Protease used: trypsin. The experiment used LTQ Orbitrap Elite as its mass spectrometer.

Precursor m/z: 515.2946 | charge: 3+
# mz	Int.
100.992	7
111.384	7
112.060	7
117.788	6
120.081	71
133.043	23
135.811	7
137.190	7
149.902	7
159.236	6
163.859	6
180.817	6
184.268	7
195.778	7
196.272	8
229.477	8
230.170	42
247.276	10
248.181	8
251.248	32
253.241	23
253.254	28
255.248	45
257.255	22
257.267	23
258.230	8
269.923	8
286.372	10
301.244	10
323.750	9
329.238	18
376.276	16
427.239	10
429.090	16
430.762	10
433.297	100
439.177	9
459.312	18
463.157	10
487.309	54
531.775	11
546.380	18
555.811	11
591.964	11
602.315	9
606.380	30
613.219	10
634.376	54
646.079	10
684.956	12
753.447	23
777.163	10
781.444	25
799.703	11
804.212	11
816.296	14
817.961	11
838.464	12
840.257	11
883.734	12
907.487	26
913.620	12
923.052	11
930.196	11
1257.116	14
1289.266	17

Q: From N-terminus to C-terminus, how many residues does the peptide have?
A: 10 residues in total.

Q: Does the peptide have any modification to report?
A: Yes. Present: a TMT 6/10/11-plex tag on the N-terminus, carbamidomethylation on C7 and a TMT 6/10/11-plex tag on K10.

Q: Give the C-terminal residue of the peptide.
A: K (lysine).

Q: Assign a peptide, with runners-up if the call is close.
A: [TMT6plex]-VGTFFGC[Carbamidomethyl]IGK[TMT6plex]
Confidence in the match: confident
Alternatives: n/a

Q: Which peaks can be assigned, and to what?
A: 120.08 [immonium F], 133.04 [immonium C(cam)], 230.17 [intact tag], 301.24 [a1], 329.24 [b1], 376.28 [y1], 433.30 [y2], 459.31 [a3], 487.31 [b3], 546.38 [y3], 606.38 [a4], 634.38 [b4], 753.45 [a5], 781.44 [b5], 838.46 [b6]